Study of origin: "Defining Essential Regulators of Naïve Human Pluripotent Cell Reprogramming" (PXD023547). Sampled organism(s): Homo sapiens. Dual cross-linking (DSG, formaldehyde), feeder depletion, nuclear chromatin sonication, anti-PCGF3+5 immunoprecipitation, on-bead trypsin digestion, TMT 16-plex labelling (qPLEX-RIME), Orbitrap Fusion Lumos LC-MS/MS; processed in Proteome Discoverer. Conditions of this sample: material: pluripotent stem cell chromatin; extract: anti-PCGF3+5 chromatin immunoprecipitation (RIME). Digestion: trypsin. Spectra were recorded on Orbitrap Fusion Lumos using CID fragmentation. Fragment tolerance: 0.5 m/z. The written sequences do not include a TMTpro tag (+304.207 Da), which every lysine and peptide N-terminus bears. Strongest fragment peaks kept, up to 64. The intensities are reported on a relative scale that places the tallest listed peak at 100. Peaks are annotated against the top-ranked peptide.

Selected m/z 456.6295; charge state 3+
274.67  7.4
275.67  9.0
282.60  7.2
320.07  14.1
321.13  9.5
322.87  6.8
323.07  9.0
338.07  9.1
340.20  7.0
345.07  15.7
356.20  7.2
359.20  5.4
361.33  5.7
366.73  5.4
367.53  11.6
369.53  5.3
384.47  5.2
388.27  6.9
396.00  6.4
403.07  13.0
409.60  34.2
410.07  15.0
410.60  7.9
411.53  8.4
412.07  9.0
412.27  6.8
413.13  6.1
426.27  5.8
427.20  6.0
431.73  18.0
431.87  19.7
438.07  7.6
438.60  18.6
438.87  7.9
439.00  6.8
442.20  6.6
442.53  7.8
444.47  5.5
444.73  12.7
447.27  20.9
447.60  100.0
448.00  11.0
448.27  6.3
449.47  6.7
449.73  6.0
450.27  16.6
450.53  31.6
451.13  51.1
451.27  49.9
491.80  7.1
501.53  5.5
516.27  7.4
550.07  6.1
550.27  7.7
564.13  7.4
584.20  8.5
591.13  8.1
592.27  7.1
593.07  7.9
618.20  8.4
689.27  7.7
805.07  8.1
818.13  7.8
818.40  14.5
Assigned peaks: 451.13 y1 +K | 550.27 y2 +V | 275.67 y2++ | 618.20 b3 +VTI | 689.27 b4 +A | 345.07 b4++ | 818.40 b5 +E | 409.60 b5++ | 450.27 b6-H2O++
Proposed sequence: VTIAEVK
Confidence in the match: 55%
Alternative assignments: LEALSVK (35%)
More than one sequence is compatible with the scan.
Precursor neutral mass: 1366.867 Da